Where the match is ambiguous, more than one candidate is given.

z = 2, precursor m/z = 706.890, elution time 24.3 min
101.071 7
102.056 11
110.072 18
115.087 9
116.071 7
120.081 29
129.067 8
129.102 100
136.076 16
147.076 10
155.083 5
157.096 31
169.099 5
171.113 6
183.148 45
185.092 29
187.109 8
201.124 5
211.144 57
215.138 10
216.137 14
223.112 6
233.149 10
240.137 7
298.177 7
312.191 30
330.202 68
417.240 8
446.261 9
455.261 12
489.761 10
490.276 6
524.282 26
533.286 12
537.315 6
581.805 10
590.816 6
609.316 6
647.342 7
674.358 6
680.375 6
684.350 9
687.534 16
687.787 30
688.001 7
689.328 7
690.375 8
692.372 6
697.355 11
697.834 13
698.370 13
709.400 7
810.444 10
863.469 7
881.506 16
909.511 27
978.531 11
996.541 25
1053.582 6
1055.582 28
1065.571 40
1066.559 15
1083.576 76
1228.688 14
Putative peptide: SPPVRTATVSSPLT (high)
Intensity explained: 57%
Organism: Homo sapiens
Observed mass: 1411.765 Da
Stretches of unproven order: S1-P2, P3-R5, T6-A7, L13-T14
Peak annotations: 233.149 -> y2; 330.202 -> y3; 1228.688 -> y12; 185.092 -> b2; 537.315 -> b5; 709.400 -> b7; 810.444 -> b8; 909.511 -> b9; 455.261 -> b9(2+); 996.541 -> b10; 1083.576 -> b11; 590.816 -> b12(2+); 102.056 -> y1-H2O; 215.138 -> y2-H2O; 312.191 -> y3-H2O; 692.372 -> b7-NH3; 978.531 -> b10-H2O; 1065.571 -> b11-H2O; 1066.559 -> b11-NH3; 533.286 -> b11-H2O(2+); 157.096 -> a2; 1055.582 -> a11; 698.370 -> precursor-NH3(2+); 169.099 -> internal-VS-H2O; 183.148 -> internal-PL-CO; 187.109 -> internal-VS; 201.124 -> internal-TV; 211.144 -> internal-PL; 298.177 -> internal-SPL

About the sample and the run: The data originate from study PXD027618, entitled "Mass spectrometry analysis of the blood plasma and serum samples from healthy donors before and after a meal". Organism(s): Homo sapiens. Sample conditions: material: blood serum; clinical group: healthy; extract: endogenous peptides (below 10 kDa ultrafiltrate, C18 desalted). Protease digestion: not performed. Acquired on Q Exactive HF.